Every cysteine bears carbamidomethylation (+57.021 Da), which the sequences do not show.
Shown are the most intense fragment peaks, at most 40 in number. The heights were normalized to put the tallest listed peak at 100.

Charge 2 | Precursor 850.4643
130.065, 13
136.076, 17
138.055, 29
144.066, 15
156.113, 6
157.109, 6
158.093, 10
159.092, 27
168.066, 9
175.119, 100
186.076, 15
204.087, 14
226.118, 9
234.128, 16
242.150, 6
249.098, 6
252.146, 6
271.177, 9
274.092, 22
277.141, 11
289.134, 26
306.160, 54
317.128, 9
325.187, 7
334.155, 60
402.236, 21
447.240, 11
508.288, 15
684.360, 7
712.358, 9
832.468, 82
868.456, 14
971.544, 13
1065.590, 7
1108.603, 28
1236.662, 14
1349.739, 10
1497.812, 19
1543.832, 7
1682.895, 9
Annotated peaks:
y1 +R	175.119
y4 +GYI	508.288
y7 +PQV	832.468
b2 +WF	334.155
b3 +L	447.240
b5 +QH	712.358
b6 +R	868.456
y1-H2O	157.109
y1-NH3	158.093
y2-NH3	271.177
y8-NH3	971.544
y9-NH3	1108.603
y10-NH3	1236.662
y11-NH3	1349.739
a2	306.160
a5	684.360
PQ internal	226.118
LQ internal	242.150
PQV internal	325.187
immonium Y	136.076
immonium W	159.092
Ranked matches:
1) WFLQHRPQVGYIR	firm, 99%
PTMs: none
Elemental formula: C81H118N24O17
Theoretical neutral mass: 1698.9107 Da
Error: +2.0 ppm
Intensity explained: 66%
Order not fixed by the main ion series: W1-F2, Q4-H5, P7-V9, G10-I12

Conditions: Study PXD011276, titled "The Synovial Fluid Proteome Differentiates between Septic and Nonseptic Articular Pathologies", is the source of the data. The sample was sourced from Equus caballus. Proteins were digested with trypsin. For these measurements the instrument was Q Exactive.